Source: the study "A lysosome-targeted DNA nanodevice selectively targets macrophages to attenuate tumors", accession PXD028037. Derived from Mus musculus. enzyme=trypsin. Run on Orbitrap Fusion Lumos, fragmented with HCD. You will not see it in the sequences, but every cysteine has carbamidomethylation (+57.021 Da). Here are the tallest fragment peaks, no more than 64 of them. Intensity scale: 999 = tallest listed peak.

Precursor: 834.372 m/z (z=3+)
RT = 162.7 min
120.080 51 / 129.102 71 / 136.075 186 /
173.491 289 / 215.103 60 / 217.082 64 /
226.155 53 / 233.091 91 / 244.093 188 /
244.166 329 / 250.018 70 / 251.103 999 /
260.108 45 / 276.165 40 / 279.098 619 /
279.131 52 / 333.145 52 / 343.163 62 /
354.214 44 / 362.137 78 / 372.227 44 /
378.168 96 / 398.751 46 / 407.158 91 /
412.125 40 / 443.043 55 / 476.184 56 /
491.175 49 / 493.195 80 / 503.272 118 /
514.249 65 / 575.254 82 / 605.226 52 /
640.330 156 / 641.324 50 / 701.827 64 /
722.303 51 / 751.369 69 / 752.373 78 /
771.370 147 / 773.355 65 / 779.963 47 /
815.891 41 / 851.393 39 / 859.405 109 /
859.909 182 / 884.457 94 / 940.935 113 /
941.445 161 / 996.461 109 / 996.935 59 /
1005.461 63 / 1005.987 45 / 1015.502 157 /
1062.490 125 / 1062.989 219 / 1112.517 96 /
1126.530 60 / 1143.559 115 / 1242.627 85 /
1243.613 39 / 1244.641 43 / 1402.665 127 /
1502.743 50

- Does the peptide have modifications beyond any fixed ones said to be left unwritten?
  Yes. Reportable: deamidation on N1.

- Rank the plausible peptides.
  N(deam)YVDQYSEVCVQMLMHMQPK
Chance of being right: 0.98
Other candidates: none in contention

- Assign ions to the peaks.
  {"244.166": "y(2)", "372.227": "y(3)", "503.272": "y(4)", "640.330": "y(5)", "771.370": "y(6)", "884.457": "y(7)", "1015.502": "y(8)", "1143.559": "y(9)", "1242.627": "y(10)", "1402.665": "y(11)", "701.827": "y(11) 2+", "751.369": "y(12) 2+", "815.891": "y(13) 2+", "859.405": "y(14) 2+", "940.935": "y(15) 2+", "1062.490": "y(17) 2+", "279.098": "b(2)", "378.168": "b(3)", "493.195": "b(4)", "129.102": "y(1)-H2O", "226.155": "y(2)-H2O", "354.214": "y(3)-H2O", "1126.530": "y(9)-NH3", "996.461": "y(16)-NH3 2+", "251.103": "a(2)", "215.103": "VD internal", "217.082": "SE internal", "244.093": "DQ internal", "260.108": "VC internal", "343.163": "VDQ internal", "407.158": "DQY internal", "476.184": "SEVC internal", "136.075": "Y immonium", "859.909": "y(14) 2+ M+1", "941.445": "y(15) 2+ M+1", "1062.989": "y(17) 2+ M+1"}